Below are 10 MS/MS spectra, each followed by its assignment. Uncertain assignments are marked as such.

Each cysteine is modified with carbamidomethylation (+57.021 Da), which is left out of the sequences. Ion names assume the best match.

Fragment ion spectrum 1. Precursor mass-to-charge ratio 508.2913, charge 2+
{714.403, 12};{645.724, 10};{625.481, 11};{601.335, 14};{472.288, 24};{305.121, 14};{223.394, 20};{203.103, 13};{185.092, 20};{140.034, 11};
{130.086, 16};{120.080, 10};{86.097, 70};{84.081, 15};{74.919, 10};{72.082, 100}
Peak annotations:
imm V: 72.08
imm L/I: 86.10
y4+: 472.29
b2-H2O+: 185.09
y5+: 601.34
b2+: 203.10
y6+: 714.40
First choice: TTVLEPISR
P(correct): 0.99
Explained intensity: 68%; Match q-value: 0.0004

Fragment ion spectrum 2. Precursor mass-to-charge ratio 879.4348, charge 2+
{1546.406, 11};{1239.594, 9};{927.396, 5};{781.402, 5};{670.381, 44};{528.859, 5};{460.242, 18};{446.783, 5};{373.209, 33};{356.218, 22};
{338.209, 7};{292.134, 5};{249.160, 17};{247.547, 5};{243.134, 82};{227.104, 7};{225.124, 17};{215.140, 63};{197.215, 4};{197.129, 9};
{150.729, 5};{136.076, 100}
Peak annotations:
imm Y: 136.08
b2+: 243.13
a2+: 215.14
y6+: 670.38
y3+: 373.21
b3+: 356.22
y4+: 460.24
b2-H2O+: 225.12
y10+: 1239.59
b3-H2O+: 338.21
int. PE: 227.10
y7-NH3+: 781.40
First choice: ELLYYDYQPLSPEK
P(correct): 0.90
Explained intensity: 85%; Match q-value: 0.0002

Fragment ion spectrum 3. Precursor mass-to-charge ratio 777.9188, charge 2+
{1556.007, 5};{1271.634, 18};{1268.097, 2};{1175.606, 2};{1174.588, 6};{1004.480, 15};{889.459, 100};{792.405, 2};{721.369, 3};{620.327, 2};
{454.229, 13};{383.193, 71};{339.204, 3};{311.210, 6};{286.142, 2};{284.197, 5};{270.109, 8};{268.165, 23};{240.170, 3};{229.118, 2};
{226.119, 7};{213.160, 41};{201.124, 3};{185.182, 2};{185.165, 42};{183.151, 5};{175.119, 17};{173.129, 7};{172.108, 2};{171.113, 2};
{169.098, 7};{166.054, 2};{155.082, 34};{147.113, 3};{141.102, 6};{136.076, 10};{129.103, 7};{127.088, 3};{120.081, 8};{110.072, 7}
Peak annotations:
y8+: 889.46
int. PGLD: 383.19
a2+: 185.17
b2+: 213.16
int. PG: 155.08
int. PGL: 268.17
y12+: 1271.63
y1+: 175.12
y9+: 1004.48
int. APG: 226.12
int. AP: 169.10
int. AP-CO: 141.10
y11+: 1174.59
b3+: 284.20
y6+: 721.37
int. IAPG: 339.20
int. LD-CO: 201.12
int. PG-CO: 127.09
int. GL: 171.11
y5+: 620.33
int. LD: 229.12
y7+: 792.41
int. GLD: 286.14
First choice: VIAPGLDPATCSVVR
P(correct): 0.99
Explained intensity: 82%; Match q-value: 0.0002

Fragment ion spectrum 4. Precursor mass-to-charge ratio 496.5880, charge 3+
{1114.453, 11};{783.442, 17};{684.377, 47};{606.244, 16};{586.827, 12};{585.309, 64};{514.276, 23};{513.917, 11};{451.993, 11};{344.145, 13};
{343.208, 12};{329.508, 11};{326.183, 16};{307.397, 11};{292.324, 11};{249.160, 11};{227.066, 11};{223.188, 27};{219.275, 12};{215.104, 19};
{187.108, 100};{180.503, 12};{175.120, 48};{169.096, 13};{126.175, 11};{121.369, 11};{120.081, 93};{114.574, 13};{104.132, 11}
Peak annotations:
a2+: 187.11
imm F: 120.08
y6+: 585.31
y1+: 175.12
y7+: 684.38
y5+: 514.28
b2+: 215.10
y8+: 783.44
y3-NH3+: 326.18
b5+: 606.24
b3+: 344.15
int. PA: 169.10
y3+: 343.21
First choice: DVEDFVVVAGNPAR
P(correct): 0.99
Explained intensity: 71%; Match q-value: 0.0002

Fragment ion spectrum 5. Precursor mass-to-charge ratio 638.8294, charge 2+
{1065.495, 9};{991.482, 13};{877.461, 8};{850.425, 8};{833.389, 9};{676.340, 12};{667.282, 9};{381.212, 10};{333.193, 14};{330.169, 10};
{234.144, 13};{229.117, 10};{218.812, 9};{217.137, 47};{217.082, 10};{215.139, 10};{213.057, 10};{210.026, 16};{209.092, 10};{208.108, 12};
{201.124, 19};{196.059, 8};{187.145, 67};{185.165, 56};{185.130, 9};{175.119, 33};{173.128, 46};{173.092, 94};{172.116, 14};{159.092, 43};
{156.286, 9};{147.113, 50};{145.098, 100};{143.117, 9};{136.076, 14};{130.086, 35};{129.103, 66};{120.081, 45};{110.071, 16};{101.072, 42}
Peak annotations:
a2+: 145.10
b2+: 173.09
y1-H2O+: 129.10
y1+: 147.11
imm F: 120.08
y1-NH3+: 130.09
imm H: 110.07
y9+: 991.48
y2+: 234.14
y6+: 676.34
y3+: 381.21
First choice: TALDTVASHFSK
P(correct): 0.90
Explained intensity: 44%; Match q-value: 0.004

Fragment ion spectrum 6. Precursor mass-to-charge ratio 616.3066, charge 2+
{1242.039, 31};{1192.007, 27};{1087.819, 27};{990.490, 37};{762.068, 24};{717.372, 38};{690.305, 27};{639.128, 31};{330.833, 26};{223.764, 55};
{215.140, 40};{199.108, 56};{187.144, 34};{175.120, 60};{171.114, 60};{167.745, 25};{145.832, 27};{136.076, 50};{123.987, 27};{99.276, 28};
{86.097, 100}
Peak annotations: no ion series assigned
First choice: no confident match

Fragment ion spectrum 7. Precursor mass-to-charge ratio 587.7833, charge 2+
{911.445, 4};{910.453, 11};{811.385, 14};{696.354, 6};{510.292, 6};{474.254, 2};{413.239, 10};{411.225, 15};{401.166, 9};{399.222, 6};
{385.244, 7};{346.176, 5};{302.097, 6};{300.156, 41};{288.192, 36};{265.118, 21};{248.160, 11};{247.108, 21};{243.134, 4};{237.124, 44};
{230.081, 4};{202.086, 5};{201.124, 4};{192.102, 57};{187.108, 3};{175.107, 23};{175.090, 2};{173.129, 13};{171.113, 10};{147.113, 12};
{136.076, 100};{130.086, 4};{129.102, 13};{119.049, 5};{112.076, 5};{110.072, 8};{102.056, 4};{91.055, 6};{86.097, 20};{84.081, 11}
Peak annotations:
imm Y: 136.08
a2+: 237.12
b2-H2O+: 247.11
b2+: 265.12
y3+: 411.23
y7+: 811.39
y1-H2O+: 129.10
int. TV-CO: 173.13
y1+: 147.11
imm K-NH3: 84.08
y8+: 910.45
y2+: 248.16
int. VDAD: 401.17
y4+: 510.29
y6+: 696.35
int. DAD: 302.10
b3-H2O+: 346.18
int. TV: 201.12
y1-NH3+: 130.09
First choice: YTVDADVYTK
P(correct): 0.98
Explained intensity: 55%; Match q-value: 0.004

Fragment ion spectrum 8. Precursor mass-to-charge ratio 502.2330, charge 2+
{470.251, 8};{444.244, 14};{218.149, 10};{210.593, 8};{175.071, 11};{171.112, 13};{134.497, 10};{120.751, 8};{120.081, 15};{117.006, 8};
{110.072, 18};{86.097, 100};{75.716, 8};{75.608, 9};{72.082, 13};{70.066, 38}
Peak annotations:
imm L/I: 86.10
imm P: 70.07
y4+: 444.24
a2+: 175.07
y2+: 218.15
First choice: DSLEDPEAK
P(correct): 0.45

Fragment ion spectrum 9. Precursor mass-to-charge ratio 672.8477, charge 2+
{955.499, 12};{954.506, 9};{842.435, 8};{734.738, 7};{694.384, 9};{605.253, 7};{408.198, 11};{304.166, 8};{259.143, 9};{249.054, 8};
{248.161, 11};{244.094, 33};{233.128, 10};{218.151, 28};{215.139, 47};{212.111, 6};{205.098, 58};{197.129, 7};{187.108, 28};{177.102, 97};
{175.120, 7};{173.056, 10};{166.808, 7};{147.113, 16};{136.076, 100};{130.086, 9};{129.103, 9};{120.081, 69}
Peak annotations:
imm Y: 136.08
a2+: 177.10
imm F: 120.08
b2+: 205.10
int. IT: 215.14
int. VS: 187.11
y2+: 218.15
y1+: 147.11
y1-H2O+: 129.10
y6+: 694.38
y1-NH3+: 130.09
y8+: 954.51
b3+: 304.17
int. IT-H2O: 197.13
First choice: GFVSPYFITDAK
P(correct): 0.75

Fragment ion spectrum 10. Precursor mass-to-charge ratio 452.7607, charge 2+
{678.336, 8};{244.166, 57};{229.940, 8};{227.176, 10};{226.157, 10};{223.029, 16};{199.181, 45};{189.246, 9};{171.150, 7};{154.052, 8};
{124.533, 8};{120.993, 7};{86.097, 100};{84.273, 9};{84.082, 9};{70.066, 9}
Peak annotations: no ion series assigned
First choice: unknown

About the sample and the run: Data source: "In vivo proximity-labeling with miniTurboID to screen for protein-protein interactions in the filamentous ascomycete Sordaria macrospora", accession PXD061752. The origin of the sample is Sordaria macrospora. Proximity labeling (BioID) with a smaller miniTurboID biotin ligase was tested in the filamentous fungus Sordaria macrospora, using the STRIPAK interactor SCI1 as bait. Strains expressing SCI1-TurboID, SCI1-miniTurboID (complementing a sci1 deletion) or free TurboID (control) were grown in three biological replicates, and biotinylated proteins were enriched and identified by label-free LC-MS. Mycelium grown 3 days in BMM, biotin pulse; lysis, Strep-Tactin affinity capture of biotinylated proteins, SDS-PAGE, in-gel trypsin digestion, C18 StageTips; nanoLC C18 on Q Exactive HF, data-dependent top10 HCD; MaxQuant LFQ. Protein cleavage by trypsin. Note that the instrument was Q Exactive HF. Peaks come from MaxQuant's processed lists, in which most multiply charged fragments are given as 1+.